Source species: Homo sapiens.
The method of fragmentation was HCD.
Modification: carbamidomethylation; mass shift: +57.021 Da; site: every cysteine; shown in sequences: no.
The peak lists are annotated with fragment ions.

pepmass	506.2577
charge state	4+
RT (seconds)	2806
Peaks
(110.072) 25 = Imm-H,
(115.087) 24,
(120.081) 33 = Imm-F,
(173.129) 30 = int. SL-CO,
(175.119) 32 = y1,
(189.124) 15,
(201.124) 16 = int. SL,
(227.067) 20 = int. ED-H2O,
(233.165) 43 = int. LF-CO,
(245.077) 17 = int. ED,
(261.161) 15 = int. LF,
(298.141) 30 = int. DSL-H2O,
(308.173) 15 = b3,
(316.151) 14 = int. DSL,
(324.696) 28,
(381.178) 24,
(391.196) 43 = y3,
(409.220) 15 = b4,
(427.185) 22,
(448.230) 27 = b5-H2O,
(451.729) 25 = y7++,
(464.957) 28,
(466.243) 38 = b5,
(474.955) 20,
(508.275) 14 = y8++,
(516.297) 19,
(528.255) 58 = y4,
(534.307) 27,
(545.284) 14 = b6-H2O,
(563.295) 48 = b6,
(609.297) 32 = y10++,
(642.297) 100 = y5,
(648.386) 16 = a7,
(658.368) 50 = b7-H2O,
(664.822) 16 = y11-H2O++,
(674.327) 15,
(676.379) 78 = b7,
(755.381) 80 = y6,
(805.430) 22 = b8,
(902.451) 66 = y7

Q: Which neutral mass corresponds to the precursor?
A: The m/z less the proton mass (1.00728), all multiplied by 4, is 2021.002 Da.

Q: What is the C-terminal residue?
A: Arginine (R).

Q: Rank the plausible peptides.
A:
* GIHTGPLEDSLFLNHSER	99%